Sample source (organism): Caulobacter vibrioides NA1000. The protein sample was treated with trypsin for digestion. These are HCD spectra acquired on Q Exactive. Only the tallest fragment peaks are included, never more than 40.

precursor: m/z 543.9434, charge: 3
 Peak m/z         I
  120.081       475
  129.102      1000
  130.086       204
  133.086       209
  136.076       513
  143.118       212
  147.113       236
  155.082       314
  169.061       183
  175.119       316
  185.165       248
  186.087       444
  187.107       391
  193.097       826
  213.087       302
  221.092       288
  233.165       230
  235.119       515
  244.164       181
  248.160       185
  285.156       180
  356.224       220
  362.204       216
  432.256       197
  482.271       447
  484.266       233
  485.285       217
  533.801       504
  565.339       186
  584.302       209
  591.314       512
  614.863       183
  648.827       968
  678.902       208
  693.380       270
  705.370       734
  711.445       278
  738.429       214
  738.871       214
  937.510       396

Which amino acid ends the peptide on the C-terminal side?
It is arginine (R).

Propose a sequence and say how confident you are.
GYIDDVIMPHGTRR
Reliability: 0.99
Other possibilities: -

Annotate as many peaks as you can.
175.119 = y1; 362.204 = y6++; 484.266 = y8++; 533.801 = y9++; 591.314 = y10++; 648.827 = y11++; 705.370 = y12++; 221.092 = b2; 193.097 = a2; 136.076 = imm Y

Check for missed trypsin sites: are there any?
No cut occurred after R13, so the count is 1.